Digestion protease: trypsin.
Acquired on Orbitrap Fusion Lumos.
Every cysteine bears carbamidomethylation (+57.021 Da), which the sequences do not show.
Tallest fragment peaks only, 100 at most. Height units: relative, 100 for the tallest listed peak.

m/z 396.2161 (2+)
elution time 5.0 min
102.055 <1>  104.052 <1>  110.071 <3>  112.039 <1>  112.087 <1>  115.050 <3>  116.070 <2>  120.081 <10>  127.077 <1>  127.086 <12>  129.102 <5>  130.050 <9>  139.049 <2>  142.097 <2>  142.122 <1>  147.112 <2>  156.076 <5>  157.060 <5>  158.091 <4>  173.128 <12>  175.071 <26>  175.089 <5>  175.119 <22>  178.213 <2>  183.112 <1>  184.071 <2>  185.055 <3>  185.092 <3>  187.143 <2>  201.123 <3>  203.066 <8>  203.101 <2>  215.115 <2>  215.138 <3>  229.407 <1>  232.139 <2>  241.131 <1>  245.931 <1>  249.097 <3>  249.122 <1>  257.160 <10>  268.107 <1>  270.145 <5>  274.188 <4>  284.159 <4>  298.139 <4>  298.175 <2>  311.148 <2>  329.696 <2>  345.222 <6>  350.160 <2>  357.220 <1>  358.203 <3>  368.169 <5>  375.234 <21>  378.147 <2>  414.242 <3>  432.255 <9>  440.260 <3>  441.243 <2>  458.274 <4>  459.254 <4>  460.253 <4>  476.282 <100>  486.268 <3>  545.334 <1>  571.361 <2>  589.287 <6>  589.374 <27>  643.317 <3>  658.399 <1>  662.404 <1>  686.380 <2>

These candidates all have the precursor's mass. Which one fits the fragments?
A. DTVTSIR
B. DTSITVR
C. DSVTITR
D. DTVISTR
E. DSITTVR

Answer: E
Count the b and y ions that match: 3 for A, 3 for B, 3 for C, 2 for D and 5 for E.

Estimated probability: 98%
Peaks accounted for: 112.087 = immonium R-NH3, 158.091 = y1-NH3, 173.128 = int(SI-CO), 175.071 = a2, 175.119 = y1, 183.112 = int(SI-H2O), 185.055 = b2-H2O, 185.092 = int(TT-H2O), 187.143 = int(IT-CO), 201.123 = int(SI), 203.066 = b2, 203.101 = int(TT), 215.138 = int(IT), 257.160 = y2-NH3, 274.188 = y2, 298.139 = b3-H2O, 329.696 = y6-H2O++, 357.220 = y3-H2O, 375.234 = y3, 458.274 = y4-H2O, 459.254 = y4-NH3, 476.282 = y4, 571.361 = y5-H2O